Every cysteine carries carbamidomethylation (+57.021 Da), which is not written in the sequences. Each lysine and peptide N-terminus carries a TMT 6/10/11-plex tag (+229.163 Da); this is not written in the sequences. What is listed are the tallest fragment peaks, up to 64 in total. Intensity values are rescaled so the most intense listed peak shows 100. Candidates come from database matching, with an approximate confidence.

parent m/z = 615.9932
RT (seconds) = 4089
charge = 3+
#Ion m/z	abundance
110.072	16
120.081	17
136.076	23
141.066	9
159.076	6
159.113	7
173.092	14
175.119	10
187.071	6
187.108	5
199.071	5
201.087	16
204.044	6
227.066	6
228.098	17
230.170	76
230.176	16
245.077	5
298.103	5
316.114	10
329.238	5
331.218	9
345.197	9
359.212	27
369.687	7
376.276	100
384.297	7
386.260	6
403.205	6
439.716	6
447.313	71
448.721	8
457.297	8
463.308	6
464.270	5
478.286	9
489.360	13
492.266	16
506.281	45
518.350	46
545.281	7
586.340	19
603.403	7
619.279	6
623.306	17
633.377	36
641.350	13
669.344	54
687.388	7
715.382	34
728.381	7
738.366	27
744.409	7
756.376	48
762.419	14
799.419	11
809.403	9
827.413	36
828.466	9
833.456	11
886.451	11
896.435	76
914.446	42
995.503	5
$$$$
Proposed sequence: EFYSASVAEDAAK
Confidence: secure, 99%
Elemental formula: C77[13C]8H130N16[15N]2O27; Theoretical neutral mass: 1844.9562 Da; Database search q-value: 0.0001; Measured neutral mass: 1844.958 Da; Order not shown by the fragments: none
Fragment annotation: 120.081: Imm-F, 136.076: Imm-Y, 141.066: int(SA-H2O), 159.076: int(SA), 159.113: int(SV-CO), 173.092: int(AE-CO), 187.071: int(DA), 187.108: int(SV), 201.087: int(AE), 227.066: int(ED-H2O), 230.170: intact tag, 245.077: int(ED), 298.103: int(AED-H2O), 316.114: int(AED), 331.218: a1, 359.212: b1, 376.276: y1, 447.313: y2, 478.286: a2, 506.281: b2, 518.350: y3, 633.377: y4, 641.350: a3, 669.344: b3, 728.381: a4, 738.366: b4-H2O, 744.409: y5-H2O, 756.376: b4, 762.419: y5, 799.419: a5, 809.403: b5-H2O, 827.413: b5, 833.456: y6, 886.451: a6, 896.435: b6-H2O, 914.446: b6, 995.503: b7-H2O
Looks chimeric with: VGAEELTADQNLK (3+), giving 386.260: b2, 457.297: b3, 489.360: y2, 586.340: b4, 603.403: y3, 715.382: b5, 828.466: b6

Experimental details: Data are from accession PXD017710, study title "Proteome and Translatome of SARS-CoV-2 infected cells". Material from Homo sapiens was analysed. Sample conditions: run type: fraction series; material: cells; fraction: 3. Protease for the digest: trypsin. The measurements used Q Exactive HF as the mass spectrometer and HCD for fragmentation.